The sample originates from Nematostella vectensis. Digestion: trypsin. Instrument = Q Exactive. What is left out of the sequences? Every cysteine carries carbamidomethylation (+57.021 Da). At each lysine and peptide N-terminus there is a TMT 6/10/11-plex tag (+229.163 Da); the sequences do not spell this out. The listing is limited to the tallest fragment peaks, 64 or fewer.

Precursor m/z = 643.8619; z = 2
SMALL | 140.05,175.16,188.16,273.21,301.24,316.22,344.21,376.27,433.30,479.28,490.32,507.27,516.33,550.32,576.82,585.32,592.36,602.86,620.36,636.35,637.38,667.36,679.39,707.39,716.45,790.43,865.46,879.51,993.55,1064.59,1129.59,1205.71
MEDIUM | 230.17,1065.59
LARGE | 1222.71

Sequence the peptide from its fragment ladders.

From precursor m/z 643.8619 and charge 2+, the neutral mass comes to 1285.709 Da.

y ladder, read from the C-terminal end, beginning with water plus a proton (19.018):
y1 376.27: +357.25 = K(+229.16)
y2 433.30: +57.03 = G
y4 667.36: +234.06 = a gap, perhaps M(+15.99) + S
Final y -> MH+: 619.36 = a stretch that the mass alone does not identify

The b series is read from the N-terminus and starts from a proton (1.007):
b1 344.21: +343.20 = N with the terminal +229.16
b2 507.27: +163.06 = Y
b3 620.36: +113.09 = L/I
b4 707.39: +87.03 = S
Delta mass, final b ion to full peptide (MH+ minus water): 561.32 = a stretch that the mass alone does not identify

Across the two ladders, b 707.39 to the complement of y 433.30: 147.03 = M(+15.99)

Result: NYLSM[Oxidation]GK, 1285.711 Da (calculated). The ladders do not distinguish L from I.

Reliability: 0.99
Peak identities: 230.17 is whole tag; 316.22 is a1; 344.21 is b1; 376.27 is y1; 433.30 is y2; 479.28 is a2; 507.27 is b2; 516.33 is y3-CH4SO; 592.36 is a3; 620.36 is b3; 667.36 is y4; 679.39 is a4; 707.39 is b4; 716.45 is y5-CH4SO; 790.43 is b5-CH4SO; 879.51 is y6-CH4SO